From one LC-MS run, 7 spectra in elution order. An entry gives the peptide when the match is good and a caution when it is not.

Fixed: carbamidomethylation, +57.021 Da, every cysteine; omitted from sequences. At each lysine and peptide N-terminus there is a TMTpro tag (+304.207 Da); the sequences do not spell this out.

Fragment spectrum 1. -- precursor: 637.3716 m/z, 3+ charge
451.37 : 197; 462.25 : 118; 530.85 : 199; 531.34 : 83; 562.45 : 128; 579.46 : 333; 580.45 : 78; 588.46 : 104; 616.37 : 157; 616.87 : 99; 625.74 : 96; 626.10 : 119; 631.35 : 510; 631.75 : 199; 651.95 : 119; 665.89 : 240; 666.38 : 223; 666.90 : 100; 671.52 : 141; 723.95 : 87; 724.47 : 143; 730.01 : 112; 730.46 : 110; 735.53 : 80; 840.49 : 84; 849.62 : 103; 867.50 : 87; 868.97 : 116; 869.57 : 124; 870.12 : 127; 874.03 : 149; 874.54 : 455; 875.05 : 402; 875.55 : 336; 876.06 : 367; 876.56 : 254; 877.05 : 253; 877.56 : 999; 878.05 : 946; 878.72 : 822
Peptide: RLHYGENGVQK with an M+1 precursor, probability 98%
Explained intensity: 26%
Explained peaks: y1+ 451.37 | b6++ 530.85 | y2+ 579.46 | y2+ iso1 580.45 | b8++ 616.37 | prec-H2O+++ 631.35 | b9++ 665.89 | b10++ 730.01 | y4+ 735.53 | y5+ 849.62 | b4+ 874.54

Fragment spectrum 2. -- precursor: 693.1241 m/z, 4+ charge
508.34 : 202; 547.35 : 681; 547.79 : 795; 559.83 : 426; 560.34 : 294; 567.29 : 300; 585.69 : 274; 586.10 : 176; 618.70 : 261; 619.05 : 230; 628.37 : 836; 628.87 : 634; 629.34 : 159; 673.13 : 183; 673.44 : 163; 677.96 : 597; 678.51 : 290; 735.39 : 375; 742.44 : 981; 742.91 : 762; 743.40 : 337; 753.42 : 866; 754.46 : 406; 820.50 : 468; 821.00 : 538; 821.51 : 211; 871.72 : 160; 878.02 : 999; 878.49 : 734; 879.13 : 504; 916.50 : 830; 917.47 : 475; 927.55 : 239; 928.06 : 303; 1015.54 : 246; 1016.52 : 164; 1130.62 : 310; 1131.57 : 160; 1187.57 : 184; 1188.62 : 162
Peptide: FN[+0.9840]WYVDGVEVHNAQTKPR, probability 95%
Mass error: +5.1 ppm | Explained intensity: 54%
Explained peaks: b5++ 508.34 | y12+++ 547.35 | b2+ 567.29 | y14+++ 619.05 | y15+++ 673.13 | y9++ 677.96 | y16+++ or b3-H2O+ 735.39 | y10++ 742.44 | b3+ 753.42 | b3+ iso1 754.46 | y12++ 820.50 | y13++ 878.02 | b4+ 916.50 | b4+ iso1 917.47 | y14++ 927.55 | b5+ 1015.54 | b5+ iso1 1016.52 | b6+ 1130.62 | b6+ iso1 1131.57 | b7+ 1187.57 | b7+ iso1 1188.62

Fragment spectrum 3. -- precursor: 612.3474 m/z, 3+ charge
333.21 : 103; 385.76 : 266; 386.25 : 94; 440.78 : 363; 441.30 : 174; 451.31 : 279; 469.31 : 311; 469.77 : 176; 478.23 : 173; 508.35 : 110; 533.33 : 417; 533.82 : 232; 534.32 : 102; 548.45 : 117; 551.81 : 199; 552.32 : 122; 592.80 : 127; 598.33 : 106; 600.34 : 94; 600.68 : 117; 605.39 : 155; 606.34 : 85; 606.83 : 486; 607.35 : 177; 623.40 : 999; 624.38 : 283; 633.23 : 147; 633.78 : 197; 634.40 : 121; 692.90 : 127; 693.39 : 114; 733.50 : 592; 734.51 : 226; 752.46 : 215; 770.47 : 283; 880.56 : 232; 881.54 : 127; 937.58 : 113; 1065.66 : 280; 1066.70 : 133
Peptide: SIEVFGQFN[+0.9840]GK, probability 99%
Mass error: +4.5 ppm | Explained intensity: 73% | Protein's organism: Macaca mulatta
Explained peaks: y4++ 385.76 | b5++ 440.78 | y1+ 451.31 | b6++ 469.31 | y6++ 478.23 | y2+ 508.35 | b7++ 533.33 | y7++ 551.81 | y3-H2O+ 605.39 | b8++ 606.83 | y3+ 623.40 | y3+ iso1 624.38 | b10++ 692.90 | b4+ 733.50 | b4+ iso1 734.51 | y4-H2O+ 752.46 | y4+ 770.47 | b5+ 880.56 | b5+ iso1 881.54 | b6+ 937.58 | b7+ 1065.66 | b7+ iso1 1066.70

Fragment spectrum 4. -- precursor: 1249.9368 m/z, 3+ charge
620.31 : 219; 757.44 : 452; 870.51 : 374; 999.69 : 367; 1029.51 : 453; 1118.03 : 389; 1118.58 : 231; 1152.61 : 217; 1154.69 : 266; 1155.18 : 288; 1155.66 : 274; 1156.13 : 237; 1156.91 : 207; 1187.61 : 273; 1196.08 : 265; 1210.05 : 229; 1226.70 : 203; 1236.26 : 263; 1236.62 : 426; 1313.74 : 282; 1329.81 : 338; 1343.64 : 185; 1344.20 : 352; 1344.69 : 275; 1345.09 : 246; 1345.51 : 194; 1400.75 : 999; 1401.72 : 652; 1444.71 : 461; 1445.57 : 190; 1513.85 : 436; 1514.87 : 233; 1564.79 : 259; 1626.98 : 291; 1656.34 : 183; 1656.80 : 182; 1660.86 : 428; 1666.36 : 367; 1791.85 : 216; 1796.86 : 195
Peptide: IYCCGAGTAADTDMTTQLISSNLELHSLSTGR, probability 90%
Mass error: +0.3 ppm | Explained intensity: 67% | Protein's organism: Macaca mulatta | Peptide ends: one end was not made by the enzyme
Explained peaks: y6+ 620.31 | y7+ 757.44 | y8+ 870.51 | y9+ 999.69 | b6+ 1029.51 | b18++ 1118.03 | y21++ 1152.61 | b8+ 1187.61 | y22++ 1210.05 | y11+ 1226.70 | y23-H2O++ 1236.62 | y12+ 1313.74 | b10+ 1329.81 | y13+ 1400.75 | y13+ iso1 1401.72 | b11+ 1444.71 | b11+ iso1 1445.57 | y14+ 1513.85 | y14+ iso1 1514.87 | b26++ 1564.79 | y15+ 1626.98 | b13+ 1660.86 | b14+ 1791.85

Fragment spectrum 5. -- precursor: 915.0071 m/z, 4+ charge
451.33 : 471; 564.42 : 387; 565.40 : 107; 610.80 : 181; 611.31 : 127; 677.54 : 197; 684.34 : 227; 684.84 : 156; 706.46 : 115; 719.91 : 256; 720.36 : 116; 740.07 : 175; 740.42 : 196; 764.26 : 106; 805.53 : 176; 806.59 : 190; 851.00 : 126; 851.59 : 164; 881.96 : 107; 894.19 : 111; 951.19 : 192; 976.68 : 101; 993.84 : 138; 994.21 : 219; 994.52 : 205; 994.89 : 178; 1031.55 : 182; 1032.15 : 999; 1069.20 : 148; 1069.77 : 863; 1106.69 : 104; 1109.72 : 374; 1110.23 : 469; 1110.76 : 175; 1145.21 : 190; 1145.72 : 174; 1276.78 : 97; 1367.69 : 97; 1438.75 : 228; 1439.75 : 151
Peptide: DATNVGDEGGFAPNILENKEGLELLK with an M+1 precursor, probability 70%; alternatively DATNVGDEGGFAPNILEN[+0.9840]KEGLELLK, probability 15%; alternatively anything else, probability 15%
Explained peaks for the first candidate: y1+ 451.33 | y2+ 564.42 | y2+ iso1 565.40 | b10++ 610.80 | y3+ 677.54 | b11++ 684.34 | b4+ 706.46 | b12++ 719.91 | y14+++ 740.42 | b5+ 805.53 | y4+ 806.59 | y18+++ 851.00 | b15++ 881.96 | y19+++ 894.19 | y6+ 976.68 | b17-H2O++ 994.21 | b8+ 1106.69 | y14++ 1109.72 | y15++ 1145.21 | b11+ 1367.69 | b12+ 1438.75 | b12+ iso1 1439.75

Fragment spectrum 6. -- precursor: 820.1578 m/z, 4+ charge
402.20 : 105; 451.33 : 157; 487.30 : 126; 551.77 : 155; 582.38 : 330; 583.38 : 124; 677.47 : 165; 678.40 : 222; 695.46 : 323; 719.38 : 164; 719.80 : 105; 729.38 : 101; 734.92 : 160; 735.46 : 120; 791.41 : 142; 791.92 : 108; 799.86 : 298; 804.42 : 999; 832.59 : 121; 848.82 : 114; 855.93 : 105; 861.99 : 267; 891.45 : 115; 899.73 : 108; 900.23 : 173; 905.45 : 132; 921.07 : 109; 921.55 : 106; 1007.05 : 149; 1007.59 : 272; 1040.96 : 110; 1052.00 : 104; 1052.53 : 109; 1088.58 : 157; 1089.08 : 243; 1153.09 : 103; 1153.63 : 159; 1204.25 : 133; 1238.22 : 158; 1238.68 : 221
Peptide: M[+15.9949]VHN[+0.9840]GIEYGDMQLICEAYHLMK, probability 85%; alternatively anything else, probability 15%
Mass error: +2.6 ppm | Explained intensity: 46%
Explained peaks: b4++ 402.20 | y1+ 451.33 | b6++ 487.30 | b7++ 551.77 | y2+ 582.38 | y2+ iso1 583.38 | y3-H2O+ 677.47 | y3-NH3+ or y8++ 678.40 | y3+ 695.46 | b10++ 719.38 | y9++ 734.92 | y10++ 791.41 | y4+ 832.59 | b12++ 848.82 | b20+++ 899.73 | b13++ 905.45 | y12++ 921.07 | y14++ 1007.05 | y15++ 1088.58 | y16++ 1153.09 | y18++ 1238.22

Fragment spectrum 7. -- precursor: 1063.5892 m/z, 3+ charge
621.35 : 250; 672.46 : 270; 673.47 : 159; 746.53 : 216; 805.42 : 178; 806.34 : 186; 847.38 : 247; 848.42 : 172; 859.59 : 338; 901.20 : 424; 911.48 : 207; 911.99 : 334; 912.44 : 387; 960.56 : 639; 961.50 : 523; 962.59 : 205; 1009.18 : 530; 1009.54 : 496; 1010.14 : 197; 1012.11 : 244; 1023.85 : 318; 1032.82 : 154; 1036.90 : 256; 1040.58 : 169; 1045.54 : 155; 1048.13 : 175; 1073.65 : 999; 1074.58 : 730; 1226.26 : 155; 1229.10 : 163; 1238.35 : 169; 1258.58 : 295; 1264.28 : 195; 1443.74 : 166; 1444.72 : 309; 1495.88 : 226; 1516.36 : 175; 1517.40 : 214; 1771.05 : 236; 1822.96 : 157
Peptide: IEDANLIPPVPDDKFQDLVDAVR with an M+1 precursor, probability 50%; alternatively IEDANLIPPVPDDKFQ[+0.9840]DLVDAVR, probability 15%; alternatively IEDAN[+0.9840]LIPPVPDDKFQDLVDAVR, probability 10%; alternatively anything else, probability 25%
Explained peaks for the first candidate: y6+ 672.46 | y11++ 805.42 | b5+ 847.38 | b5+ iso1 848.42 | y13++ 911.48 | b6+ 960.56 | y15++ 1009.54 | y9-NH3+ or a7+ 1045.54 | b7+ 1073.65 | b7+ iso1 1074.58 | b17++ 1258.58

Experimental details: Sample origin: Macaca mulatta. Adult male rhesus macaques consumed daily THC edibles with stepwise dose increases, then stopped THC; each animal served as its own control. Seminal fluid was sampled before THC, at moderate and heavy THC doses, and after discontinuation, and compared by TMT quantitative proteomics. Experimental condition: run type: fraction series; material: seminal fluid; mixed conditions: pre-THC, moderate THC, heavy THC and post-discontinuation samples plus pooled reference. enzyme=trypsin. The mass spectrometer used for acquisition was Orbitrap Fusion. Fragments were measured at unit resolution, so match them within 0.5 m/z.